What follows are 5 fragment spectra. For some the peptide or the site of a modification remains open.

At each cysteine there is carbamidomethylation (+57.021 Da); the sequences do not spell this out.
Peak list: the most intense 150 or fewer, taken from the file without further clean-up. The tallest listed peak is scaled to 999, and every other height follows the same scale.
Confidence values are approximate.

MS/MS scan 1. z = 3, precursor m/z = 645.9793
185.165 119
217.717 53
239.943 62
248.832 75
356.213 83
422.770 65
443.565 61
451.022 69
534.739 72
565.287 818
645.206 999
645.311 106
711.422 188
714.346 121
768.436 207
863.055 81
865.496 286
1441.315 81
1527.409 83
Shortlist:
  DSSQGPCEPLPGPLTQPR [0.60]
Assigned peaks:
711.422  y6
356.213  y6++
768.436  y7
865.496  y8

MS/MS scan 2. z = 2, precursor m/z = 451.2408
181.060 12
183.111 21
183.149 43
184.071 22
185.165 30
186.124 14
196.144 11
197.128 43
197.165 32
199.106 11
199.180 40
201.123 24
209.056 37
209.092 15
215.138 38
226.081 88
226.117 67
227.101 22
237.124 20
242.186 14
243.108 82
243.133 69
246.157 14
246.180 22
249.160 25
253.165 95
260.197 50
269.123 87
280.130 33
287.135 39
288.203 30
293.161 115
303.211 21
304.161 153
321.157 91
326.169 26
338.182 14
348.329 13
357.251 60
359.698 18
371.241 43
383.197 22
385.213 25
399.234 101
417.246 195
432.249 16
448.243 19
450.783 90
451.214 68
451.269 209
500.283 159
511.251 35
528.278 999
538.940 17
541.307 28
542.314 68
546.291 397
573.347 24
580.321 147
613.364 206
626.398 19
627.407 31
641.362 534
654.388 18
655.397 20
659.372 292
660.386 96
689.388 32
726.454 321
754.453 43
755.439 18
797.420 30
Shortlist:
  NQLEIER [0.90]
Assigned peaks:
304.161  y2
417.246  y3
546.291  y4
659.372  y5
243.108  b2
287.135  y2-NH3
399.234  y3-H2O
528.278  y4-H2O
641.362  y5-H2O
385.213  y6-H2O++
226.081  b2-NH3
338.182  b3-H2O
215.138  int(LE-CO)
243.133  int(LE)

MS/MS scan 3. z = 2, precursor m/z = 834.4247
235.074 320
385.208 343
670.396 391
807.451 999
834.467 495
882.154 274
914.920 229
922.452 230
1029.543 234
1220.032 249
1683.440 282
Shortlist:
  SM[Oxidation]VEVLADHPGELVR [0.60]
Assigned peaks:
670.396  y6
807.451  y7
235.074  b2

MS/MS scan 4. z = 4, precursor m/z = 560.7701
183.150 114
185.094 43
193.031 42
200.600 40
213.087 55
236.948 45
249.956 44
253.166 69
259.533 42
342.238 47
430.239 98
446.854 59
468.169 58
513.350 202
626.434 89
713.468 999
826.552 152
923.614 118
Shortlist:
  ETADSHENNM[Oxidation]DGPISLIRPK [0.90]
Assigned peaks:
513.350  y4
626.434  y5
713.468  y6
826.552  y7
923.614  y8
213.087  b2-H2O

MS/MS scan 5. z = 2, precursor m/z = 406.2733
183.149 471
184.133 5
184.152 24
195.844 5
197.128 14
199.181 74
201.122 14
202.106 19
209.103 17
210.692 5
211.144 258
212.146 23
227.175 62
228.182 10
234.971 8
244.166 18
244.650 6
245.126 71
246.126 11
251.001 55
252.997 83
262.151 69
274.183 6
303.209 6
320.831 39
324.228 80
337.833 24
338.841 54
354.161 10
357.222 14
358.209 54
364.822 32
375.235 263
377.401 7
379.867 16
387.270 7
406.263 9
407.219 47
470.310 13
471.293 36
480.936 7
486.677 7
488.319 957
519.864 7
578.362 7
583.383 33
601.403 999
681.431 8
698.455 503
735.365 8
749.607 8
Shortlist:
  LPLLLSR [0.99]
Assigned peaks:
262.151  y2
375.235  y3
488.319  y4
601.403  y5
698.455  y6
211.144  b2
324.228  b3
245.126  y2-NH3
357.222  y3-H2O
358.209  y3-NH3
470.310  y4-H2O
471.293  y4-NH3
681.431  y6-NH3
183.149  a2
199.181  int(LL-CO)
201.122  int(LS)
227.175  int(LL)
184.152  a2 13C
212.146  b2 13C

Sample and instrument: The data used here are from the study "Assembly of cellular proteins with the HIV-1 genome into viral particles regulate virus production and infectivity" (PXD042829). In terms of species, the sample is from Homo sapiens. The protease used was trypsin. Mass spectrometer used: Q Exactive. These are deconvoluted peaks, so an ion of higher charge, the precursor included, can appear at its 1+ m/z.